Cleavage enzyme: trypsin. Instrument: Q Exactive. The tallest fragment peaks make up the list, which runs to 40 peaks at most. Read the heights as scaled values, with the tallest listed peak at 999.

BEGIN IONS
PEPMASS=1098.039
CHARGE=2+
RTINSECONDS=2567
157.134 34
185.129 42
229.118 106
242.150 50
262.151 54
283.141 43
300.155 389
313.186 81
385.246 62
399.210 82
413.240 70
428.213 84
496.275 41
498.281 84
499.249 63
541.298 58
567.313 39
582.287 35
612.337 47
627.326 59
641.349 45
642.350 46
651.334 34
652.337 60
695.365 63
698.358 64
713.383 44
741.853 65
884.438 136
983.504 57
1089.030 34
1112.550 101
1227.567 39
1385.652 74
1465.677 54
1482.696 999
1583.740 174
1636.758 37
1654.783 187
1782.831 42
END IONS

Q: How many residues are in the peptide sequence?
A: Residue count: 20.

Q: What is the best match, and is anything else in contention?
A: LDALQATPGTDEVWAEVHSR (0.99)

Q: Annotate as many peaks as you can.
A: 157.134: int. AL-28, 185.129: int. AL, 229.118: b2, 242.150: int. LQ, 262.151: y2, 300.155: b3, 313.186: int. ALQ, 385.246: a4, 399.210: y3, 413.240: b4, 428.213: int. DALQ, 498.281: y4, 541.298: b5, 612.337: b6, 627.326: y5, 698.358: y6, 713.383: b7, 741.853: y13^2, 884.438: y7, 983.504: y8, 1089.030: p-18^2, 1112.550: y9, 1227.567: y10, 1385.652: y12, 1465.677: y13-17, 1482.696: y13, 1583.740: y14, 1636.758: y15-18, 1654.783: y15, 1782.831: y16

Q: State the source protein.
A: Alginate export domain-containing protein (MXAN_5375, Q1D1E8), residues 88 to 107.

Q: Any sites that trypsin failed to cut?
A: It has none.